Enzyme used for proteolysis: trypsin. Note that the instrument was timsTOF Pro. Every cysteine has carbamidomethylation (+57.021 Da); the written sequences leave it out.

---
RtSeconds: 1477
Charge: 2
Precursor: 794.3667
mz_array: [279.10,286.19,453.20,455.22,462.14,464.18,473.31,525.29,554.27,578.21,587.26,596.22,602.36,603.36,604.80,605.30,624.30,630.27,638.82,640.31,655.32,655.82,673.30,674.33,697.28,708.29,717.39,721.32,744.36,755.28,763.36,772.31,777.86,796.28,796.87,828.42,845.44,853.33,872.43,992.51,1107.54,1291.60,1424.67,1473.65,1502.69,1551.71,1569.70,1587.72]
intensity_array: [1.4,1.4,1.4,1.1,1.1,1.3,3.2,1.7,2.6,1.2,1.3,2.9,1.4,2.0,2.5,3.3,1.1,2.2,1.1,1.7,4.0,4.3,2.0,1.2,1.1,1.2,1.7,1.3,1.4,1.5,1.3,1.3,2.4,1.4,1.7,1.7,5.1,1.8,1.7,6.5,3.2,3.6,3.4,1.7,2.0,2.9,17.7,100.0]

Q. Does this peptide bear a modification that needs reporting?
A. None to report.

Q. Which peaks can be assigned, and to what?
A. 473.31 [y4]; 602.36 [y5 +E]; 717.39 [y6 +D]; 845.44 [y7 +Q]; 992.51 [y8 +F]; 1107.54 [y9 +D]; 554.27 [y9++]; 604.80 [y10++ +T]; 655.32 [y11++ +T]; 1424.67 [y12 +D]; 279.10 [b2 +YD]; 596.22 [b5 +TTD]; 286.19 [y2-NH3]; 828.42 [y7-NH3]; 1291.60 [y11-H2O]; 578.21 [b5-H2O]; 853.33 [b7-H2O]; 1587.72 [parent]; 605.30 [y10++ M+1]; 655.82 [y11++ M+1]

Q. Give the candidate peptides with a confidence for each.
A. {"YDTTDFQDEAVKR": "99%"}

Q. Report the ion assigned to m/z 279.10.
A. What appears at m/z 279.10 is b2, namely the first 2 residues (YD), charge 1+.

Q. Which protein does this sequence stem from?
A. Angiotensin-converting enzyme (LOC106579262, A0A1S3NGB5, Salmo salar), residues 697 to 709 (other genes whose proteins hold it: 1).

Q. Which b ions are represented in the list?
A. b2 and b5.